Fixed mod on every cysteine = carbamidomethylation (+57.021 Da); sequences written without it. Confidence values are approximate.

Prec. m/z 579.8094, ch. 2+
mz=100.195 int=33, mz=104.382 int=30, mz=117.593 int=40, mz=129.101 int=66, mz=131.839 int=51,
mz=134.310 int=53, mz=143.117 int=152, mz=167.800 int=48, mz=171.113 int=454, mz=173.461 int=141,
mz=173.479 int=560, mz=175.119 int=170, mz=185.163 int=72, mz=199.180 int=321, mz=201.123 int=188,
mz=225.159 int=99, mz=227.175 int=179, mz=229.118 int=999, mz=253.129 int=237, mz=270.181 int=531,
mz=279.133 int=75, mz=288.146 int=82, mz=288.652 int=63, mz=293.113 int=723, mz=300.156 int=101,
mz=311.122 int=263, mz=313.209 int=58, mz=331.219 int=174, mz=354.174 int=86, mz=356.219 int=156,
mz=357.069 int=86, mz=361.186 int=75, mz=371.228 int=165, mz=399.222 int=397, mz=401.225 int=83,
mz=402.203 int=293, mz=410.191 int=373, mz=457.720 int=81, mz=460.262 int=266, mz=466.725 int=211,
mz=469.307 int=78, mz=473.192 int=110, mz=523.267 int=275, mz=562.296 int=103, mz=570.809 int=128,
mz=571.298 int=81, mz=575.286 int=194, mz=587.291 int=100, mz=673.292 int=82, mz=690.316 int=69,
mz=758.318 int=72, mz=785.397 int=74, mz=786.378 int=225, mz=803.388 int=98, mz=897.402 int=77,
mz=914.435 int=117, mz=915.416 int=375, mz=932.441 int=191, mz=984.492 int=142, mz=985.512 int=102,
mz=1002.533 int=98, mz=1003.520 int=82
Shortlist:
1. LIEIDDERR - confident, 99%
Modified residues: none; Monoisotopic mass: 1157.6041 Da; Precursor error: +0.2 ppm; Explained intensity: 36%; Backbone bonds with an ion: 8 of 8; Residues the ladder does not order: none
Peak labels: 175.119 y(1) | 331.219 y(2) | 460.262 y(3) | 575.286 y(4) | 288.146 y(4)(2+) | 690.316 y(5) | 402.203 y(6)(2+) | 932.441 y(7) | 466.725 y(7)(2+) | 523.267 y(8)(2+) | 227.175 b(2) | 356.219 b(3) | 469.307 b(4) | 984.492 b(8) | 313.209 y(2)-H2O | 673.292 y(5)-NH3 | 785.397 y(6)-H2O | 786.378 y(6)-NH3 | 914.435 y(7)-H2O | 915.416 y(7)-NH3 | 457.720 y(7)-H2O(2+) | 199.180 a(2) | 570.809 p-H2O(2+) | 571.298 p-NH3(2+)

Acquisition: Taxonomy: Schizosaccharomyces japonicus. Cleavage enzyme: trypsin. Fragmentation by HCD; spectra measured on Orbitrap Fusion.